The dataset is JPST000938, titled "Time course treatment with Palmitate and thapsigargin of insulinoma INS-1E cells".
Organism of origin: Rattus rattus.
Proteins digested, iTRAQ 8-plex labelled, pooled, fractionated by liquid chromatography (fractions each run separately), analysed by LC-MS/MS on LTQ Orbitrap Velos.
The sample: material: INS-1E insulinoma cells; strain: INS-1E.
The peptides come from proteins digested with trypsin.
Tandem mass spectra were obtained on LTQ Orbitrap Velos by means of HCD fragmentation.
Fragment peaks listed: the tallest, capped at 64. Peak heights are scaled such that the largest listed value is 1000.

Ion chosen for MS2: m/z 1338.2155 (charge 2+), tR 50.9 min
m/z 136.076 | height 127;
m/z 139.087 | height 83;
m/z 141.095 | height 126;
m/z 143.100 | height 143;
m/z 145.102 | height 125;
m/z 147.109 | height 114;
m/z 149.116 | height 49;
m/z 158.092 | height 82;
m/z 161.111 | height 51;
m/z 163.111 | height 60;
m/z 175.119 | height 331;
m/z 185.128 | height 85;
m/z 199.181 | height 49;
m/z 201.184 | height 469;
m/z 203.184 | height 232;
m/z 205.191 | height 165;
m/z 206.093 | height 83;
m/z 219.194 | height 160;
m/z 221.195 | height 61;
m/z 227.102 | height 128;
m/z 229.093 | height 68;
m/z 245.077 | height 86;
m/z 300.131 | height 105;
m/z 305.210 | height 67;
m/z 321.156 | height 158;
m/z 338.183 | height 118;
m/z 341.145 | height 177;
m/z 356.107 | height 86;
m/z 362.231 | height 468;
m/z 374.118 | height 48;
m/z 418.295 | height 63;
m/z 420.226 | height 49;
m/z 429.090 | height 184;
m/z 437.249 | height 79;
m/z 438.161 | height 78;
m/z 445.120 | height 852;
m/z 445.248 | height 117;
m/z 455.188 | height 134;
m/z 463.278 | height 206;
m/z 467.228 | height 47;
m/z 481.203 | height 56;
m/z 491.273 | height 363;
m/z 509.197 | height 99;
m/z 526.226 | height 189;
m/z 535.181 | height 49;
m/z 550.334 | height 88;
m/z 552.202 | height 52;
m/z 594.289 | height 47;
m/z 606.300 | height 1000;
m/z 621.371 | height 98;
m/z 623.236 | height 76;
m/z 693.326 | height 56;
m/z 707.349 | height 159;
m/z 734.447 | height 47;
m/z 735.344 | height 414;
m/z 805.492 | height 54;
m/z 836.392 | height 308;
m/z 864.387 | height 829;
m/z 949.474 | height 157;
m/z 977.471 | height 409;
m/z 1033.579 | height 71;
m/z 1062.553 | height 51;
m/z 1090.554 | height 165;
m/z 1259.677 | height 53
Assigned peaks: {"y1+ +R": 175.119, "y2+ +Y": 338.183, "y3+ +V": 437.249, "y4+ +L": 550.334, "y5+ +A": 621.371, "y6+ +L": 734.447, "y7+ +A": 805.492, "y9+ +NN": 1033.579, "y11+ +PE": 1259.677, "b1+ +[iTRAQ8plex]-G": 362.231, "b2+ +E": 491.273, "b3+ +D": 606.300, "b4+ +E": 735.344, "b5+ +E": 864.387, "b6+ +L": 977.471, "b7+ +L": 1090.554, "y1-NH3+": 158.092, "y2-NH3+": 321.156, "y3-NH3+": 420.226, "a2+": 463.278, "a4+": 707.349, "a5+": 836.392, "a6+": 949.474, "a7+": 1062.553, "int(AL)": 185.128, "int(PE)": 227.102, "int(NN)": 229.093, "int(ED)": 245.077, "int(NNA)": 300.131, "int(NPE)": 341.145, "int(EDE-H2O)": 356.107, "int(EDE)": 374.118, "int(NPEN)": 455.188, "int(PENNA)": 526.226, "imm Y": 136.076, "cleaved tag": 305.210}
Sequence: [iTRAQ8plex]-GEDEELLIVNPENNALALVYR
Reliability: high, 99%
Modified residues: an iTRAQ 8-plex tag on the N-terminus
Formula: C111[13C]7H191N30[15N]O39
Precursor mass error: +1.6 ppm
Matched intensity: 65%
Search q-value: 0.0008
From protein: Prolyl 3-hydroxylase OGFOD1 (Ogfod1, A0ABK0M6J4)
Position in protein: 488-508
Precursor neutral mass: 2674.416 Da